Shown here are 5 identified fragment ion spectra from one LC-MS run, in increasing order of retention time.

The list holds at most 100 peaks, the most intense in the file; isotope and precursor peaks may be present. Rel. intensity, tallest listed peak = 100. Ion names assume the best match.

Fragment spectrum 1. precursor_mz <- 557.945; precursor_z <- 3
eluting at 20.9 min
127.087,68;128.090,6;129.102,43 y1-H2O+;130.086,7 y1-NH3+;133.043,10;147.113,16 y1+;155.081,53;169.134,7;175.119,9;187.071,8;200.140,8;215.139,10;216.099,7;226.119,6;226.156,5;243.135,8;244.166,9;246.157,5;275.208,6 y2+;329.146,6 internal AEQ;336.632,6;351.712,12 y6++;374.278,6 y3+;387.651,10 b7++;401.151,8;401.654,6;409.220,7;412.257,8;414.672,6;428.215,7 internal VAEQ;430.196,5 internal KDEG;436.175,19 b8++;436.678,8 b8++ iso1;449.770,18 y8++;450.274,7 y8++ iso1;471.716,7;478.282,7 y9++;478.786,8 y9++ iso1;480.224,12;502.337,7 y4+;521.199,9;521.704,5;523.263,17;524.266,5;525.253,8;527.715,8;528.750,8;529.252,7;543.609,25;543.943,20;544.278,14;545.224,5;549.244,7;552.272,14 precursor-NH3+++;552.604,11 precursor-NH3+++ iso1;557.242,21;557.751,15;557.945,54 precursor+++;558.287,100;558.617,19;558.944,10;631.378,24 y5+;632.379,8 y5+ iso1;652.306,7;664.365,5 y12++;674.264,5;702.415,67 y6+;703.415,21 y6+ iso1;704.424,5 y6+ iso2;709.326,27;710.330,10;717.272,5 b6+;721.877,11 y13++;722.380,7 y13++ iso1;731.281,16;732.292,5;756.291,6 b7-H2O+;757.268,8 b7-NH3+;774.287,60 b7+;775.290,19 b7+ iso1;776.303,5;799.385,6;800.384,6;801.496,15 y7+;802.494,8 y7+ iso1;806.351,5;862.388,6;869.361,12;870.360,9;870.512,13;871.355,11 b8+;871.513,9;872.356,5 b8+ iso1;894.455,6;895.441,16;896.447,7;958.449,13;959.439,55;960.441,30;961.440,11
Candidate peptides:
  [+43.0058]-GEDKDEGPVAEQVKK, 99%
Mods: carbamylation on the N-terminus
Species: Homo sapiens
Residues the ladder does not order: G1-E2, K4-E6

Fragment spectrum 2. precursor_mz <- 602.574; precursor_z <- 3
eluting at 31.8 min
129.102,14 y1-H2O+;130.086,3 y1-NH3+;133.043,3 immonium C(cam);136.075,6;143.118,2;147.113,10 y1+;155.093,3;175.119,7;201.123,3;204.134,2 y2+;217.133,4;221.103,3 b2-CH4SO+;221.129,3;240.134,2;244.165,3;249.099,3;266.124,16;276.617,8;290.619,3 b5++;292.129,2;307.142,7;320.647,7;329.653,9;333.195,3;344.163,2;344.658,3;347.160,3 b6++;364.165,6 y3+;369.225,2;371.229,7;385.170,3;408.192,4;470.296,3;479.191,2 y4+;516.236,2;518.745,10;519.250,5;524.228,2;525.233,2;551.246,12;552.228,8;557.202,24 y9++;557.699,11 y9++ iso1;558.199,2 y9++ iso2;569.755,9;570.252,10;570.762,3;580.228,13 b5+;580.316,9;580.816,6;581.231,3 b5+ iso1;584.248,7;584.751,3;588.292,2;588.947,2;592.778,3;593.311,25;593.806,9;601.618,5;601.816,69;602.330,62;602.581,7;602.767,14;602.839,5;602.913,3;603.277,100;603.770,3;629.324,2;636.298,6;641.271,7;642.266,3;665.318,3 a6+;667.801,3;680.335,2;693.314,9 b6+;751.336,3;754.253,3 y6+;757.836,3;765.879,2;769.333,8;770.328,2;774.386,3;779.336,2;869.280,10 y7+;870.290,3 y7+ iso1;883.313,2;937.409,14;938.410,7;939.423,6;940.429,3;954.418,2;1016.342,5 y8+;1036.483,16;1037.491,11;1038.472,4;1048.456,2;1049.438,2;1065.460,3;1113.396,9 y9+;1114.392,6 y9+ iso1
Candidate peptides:
  M[+15.9949]HTGHLPFDC[+57.0215]DDC[+57.0215]GK, 99%
Mods: oxidation on M1, carbamidomethylation on C10 and carbamidomethylation on C13
Species: Homo sapiens
Residues the ladder does not order: M1-H5, C10-D11

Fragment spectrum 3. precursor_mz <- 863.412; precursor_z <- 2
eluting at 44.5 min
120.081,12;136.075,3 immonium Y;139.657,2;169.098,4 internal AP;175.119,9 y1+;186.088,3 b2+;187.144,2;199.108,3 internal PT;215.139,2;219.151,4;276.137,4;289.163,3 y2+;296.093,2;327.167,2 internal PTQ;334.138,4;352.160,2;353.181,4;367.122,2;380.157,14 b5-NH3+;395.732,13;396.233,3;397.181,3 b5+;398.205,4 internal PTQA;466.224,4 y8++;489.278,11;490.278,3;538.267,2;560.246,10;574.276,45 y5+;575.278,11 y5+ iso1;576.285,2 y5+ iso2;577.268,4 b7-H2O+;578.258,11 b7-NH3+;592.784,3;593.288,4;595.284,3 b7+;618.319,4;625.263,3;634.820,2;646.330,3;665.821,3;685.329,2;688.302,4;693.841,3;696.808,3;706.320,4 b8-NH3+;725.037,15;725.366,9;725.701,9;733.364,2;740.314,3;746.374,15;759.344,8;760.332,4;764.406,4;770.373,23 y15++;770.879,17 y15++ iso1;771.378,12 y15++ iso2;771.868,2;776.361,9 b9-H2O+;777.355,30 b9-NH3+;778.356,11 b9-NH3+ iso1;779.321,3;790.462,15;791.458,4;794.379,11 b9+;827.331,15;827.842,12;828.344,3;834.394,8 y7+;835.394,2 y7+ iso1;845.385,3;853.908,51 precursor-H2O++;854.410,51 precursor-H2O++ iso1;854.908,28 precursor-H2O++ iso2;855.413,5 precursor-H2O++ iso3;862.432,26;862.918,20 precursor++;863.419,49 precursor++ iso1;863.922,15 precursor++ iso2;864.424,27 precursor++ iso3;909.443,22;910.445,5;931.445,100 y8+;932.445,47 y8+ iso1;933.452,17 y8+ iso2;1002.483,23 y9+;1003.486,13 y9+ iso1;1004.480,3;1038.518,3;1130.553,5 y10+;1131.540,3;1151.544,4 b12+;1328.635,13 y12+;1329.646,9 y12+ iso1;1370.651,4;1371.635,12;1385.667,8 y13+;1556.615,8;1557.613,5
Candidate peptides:
  QGPGGPTQAPPYPGMNR selected as M+1, 90%
Mods: none
Species: Homo sapiens
Residues the ladder does not order: Q1-G2, P3-G4, P6-T7, P11-Y12, P13-M15

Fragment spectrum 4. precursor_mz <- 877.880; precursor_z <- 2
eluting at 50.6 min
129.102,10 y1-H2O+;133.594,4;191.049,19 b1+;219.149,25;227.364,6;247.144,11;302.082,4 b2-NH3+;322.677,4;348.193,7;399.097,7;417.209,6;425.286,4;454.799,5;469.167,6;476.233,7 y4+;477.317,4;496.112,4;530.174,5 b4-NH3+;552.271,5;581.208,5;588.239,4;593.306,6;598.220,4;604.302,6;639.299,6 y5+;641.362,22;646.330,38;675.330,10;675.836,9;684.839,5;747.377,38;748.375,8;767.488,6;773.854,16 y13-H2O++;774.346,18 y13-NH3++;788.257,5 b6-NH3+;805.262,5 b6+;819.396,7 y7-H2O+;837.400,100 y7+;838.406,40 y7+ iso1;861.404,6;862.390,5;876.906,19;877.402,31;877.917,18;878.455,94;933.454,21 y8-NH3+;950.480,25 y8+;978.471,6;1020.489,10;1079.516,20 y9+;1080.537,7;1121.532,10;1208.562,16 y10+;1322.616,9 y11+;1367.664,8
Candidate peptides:
  [+43.0058]-M[+15.9949]QNNEELPTYEEAK, 99%
Mods: carbamylation on the N-terminus and oxidation on M1
Species: Homo sapiens
Residues the ladder does not order: Q2-N3, P8-T9, E11-K14

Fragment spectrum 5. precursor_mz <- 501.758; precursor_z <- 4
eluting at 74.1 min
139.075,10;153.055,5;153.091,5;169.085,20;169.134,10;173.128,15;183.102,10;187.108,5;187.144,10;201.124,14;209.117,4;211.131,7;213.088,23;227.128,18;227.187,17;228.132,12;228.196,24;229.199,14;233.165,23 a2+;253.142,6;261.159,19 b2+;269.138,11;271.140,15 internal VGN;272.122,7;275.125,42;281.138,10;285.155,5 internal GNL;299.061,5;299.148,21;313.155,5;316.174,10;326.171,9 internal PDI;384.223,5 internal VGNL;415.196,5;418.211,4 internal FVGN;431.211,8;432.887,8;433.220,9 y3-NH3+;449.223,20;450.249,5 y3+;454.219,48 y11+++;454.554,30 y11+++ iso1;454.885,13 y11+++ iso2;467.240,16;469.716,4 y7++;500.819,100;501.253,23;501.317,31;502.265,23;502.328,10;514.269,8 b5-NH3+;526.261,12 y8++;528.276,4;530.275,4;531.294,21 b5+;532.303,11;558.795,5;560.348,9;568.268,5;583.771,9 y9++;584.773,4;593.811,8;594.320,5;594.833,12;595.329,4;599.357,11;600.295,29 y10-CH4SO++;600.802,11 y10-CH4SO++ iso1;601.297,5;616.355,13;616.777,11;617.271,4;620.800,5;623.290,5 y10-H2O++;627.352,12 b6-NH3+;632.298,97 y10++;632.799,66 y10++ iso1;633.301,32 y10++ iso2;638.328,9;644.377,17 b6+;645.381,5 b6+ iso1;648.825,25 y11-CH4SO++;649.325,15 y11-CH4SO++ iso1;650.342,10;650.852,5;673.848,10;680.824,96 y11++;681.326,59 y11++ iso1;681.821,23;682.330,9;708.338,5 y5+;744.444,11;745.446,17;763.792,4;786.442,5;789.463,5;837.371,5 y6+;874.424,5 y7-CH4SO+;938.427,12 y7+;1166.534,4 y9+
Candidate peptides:
  LFVGNLPPDITEEEM[+15.9949]RK, 99%
Mods: oxidation on M15
Species: Homo sapiens
Residues the ladder does not order: L1-F2, V3-N5, M15-K17

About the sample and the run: The analysed material came from Homo sapiens. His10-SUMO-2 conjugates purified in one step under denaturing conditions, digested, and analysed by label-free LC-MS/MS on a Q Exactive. Recorded for this sample: strain: U2OS; extract: His10-SUMO-2 conjugate purification (denaturing). Digested with trypsin. MS/MS fragmentation: HCD.